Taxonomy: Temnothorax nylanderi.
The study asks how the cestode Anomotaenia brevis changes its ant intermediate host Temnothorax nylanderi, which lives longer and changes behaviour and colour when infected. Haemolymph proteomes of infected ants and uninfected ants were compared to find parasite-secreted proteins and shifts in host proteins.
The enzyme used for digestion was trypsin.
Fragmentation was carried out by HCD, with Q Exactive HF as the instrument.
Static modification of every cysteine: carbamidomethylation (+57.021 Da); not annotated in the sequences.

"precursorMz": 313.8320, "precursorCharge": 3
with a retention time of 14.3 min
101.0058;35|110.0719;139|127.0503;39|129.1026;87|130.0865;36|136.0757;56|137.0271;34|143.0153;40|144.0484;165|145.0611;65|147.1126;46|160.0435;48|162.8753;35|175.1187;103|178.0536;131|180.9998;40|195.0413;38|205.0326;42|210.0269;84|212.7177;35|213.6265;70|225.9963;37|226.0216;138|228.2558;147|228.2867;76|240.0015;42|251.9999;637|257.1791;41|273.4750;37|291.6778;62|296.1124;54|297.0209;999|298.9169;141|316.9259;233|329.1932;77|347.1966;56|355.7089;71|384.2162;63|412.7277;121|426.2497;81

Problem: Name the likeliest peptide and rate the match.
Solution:
* DGGQRPPGR - very strong

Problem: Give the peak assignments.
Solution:
y8 2+ 412.7277
y1 175.1187
y4 426.2497
y3 329.1932
y6 2+ 355.7089
y4 2+ 213.6265
a2 145.0611
y7 2+ 384.2162
y5 2+ 291.6778
y6-NH3 2+ 347.1966

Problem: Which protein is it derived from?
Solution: Endocuticle structural glycoprotein SgAbd-1-like (LOC112464285, A0A6J1QYK9, Temnothorax curvispinosus), residues 133 to 141 (not unique: other genes encoding it, 1).

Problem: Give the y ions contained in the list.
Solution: y1, y3, y4, y5, y6, y7 and y8.

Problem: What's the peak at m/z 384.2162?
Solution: The identity of the m/z 384.2162 peak is y7 2+: the last 7 residues (GQRPPGR), charge 2+.